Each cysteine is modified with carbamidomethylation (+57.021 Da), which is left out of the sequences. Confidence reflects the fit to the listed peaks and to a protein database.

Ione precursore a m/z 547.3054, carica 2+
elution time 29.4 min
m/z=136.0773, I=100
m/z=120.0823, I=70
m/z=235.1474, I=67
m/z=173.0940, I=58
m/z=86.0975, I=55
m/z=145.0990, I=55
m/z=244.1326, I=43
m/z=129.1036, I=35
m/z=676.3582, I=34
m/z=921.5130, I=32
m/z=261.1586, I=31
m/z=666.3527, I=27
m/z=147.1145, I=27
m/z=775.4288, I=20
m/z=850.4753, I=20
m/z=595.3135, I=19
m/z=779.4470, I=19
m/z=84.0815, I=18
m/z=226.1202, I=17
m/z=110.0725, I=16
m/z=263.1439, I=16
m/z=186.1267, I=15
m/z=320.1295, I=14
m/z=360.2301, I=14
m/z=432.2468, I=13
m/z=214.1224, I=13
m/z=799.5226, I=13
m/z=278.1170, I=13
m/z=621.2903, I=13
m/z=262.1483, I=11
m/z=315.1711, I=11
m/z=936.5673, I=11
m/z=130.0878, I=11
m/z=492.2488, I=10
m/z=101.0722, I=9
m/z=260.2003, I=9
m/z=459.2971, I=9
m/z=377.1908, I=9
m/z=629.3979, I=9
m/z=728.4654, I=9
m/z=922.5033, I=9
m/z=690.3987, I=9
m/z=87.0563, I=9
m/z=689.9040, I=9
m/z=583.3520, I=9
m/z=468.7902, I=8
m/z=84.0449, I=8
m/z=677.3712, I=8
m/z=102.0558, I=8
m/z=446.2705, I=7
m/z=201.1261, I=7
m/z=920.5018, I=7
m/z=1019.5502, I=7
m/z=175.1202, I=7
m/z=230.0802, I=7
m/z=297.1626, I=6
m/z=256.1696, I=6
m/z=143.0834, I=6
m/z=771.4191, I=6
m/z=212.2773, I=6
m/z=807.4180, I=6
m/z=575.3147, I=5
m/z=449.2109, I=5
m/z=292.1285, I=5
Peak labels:
y1 +K	147.1145
y4 +GLD	432.2468
y5 +Y	595.3135
y6 +A	666.3527
y8 +AL	850.4753
y9 +A	921.5130
b2 +TA	173.0940
b3 +A	244.1326
b4 +A	315.1711
y1-H2O	129.1036
y1-NH3	130.0878
b3-H2O	226.1202
b4-H2O	297.1626
a2	145.0990
int AA	143.0834
int AAA	214.1224
int AAL	256.1696
int YGLD	449.2109
K-NH3 immonium	84.0815
L/I immonium	86.0975
Y immonium	136.0773
Sequence: TAAALAYGLDK (50%) / TAAAIAYGLDK (50%)

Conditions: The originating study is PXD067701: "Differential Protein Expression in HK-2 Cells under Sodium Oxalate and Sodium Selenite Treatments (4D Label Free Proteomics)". Organism(s): Homo sapiens. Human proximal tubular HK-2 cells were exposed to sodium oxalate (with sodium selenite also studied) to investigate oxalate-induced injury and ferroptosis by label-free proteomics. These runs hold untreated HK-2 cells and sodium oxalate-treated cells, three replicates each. Experimental condition: strain: HK-2; material: cells; treatment: sodium oxalate. Protease for the digest: trypsin. Fragmentation by HCD; spectra measured on Q Exactive.